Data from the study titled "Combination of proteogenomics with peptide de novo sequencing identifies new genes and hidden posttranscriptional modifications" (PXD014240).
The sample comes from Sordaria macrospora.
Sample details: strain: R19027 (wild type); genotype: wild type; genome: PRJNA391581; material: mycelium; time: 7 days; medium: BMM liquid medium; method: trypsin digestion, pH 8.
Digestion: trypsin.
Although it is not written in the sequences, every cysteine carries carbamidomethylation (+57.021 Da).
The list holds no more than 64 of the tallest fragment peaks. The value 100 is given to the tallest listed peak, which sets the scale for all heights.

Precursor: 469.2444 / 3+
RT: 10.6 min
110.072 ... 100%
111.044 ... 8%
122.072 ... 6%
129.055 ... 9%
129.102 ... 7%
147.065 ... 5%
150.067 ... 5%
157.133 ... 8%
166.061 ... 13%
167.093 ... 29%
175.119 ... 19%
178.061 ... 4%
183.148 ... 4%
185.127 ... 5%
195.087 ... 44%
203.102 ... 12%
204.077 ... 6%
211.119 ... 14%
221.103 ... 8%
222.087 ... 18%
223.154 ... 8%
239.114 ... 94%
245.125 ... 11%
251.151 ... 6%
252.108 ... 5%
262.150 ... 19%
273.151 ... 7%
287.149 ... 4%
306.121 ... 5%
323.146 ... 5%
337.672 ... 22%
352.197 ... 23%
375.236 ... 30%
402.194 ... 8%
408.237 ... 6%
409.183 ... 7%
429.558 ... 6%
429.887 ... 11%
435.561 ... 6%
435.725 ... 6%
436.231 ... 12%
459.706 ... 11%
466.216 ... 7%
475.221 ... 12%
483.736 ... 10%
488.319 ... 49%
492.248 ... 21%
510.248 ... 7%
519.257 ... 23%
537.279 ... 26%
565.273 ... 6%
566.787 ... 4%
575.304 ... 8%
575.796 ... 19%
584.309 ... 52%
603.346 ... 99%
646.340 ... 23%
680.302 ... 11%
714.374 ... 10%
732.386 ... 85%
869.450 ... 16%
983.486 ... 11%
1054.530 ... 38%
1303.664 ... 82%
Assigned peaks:
  175.119 y1
  262.150 y2
  375.236 y3
  488.319 y4
  603.346 y5
  732.386 y6
  869.450 y7
  983.486 y8
  492.248 y8++
  1054.530 y9
  584.309 y10++
  435.561 y11+++
  239.114 b2
  352.197 b3
  537.279 b5
  337.672 b6++
  402.194 b7++
  459.706 b8++
  245.125 y2-NH3
  714.374 y6-H2O
  483.736 y8-NH3++
  519.257 y9-NH3++
  575.304 y10-H2O++
  575.796 y10-NH3++
  221.103 b2-H2O
  211.119 a2
  157.133 internal LA-CO
  185.127 internal LA
  223.154 internal HL-CO
  251.151 internal HL
  252.108 internal NH
  323.146 internal ANH
  436.231 internal HLAN
  110.072 imm H
Possible identities:
#1 THLANHEDIISR (very strong)
Chemical formula: C59H96N20O20
Precursor mass error: +0.3 ppm
Share of listed intensity explained: 70%
Organism: Sordaria macrospora
Residues whose order the peaks leave open: none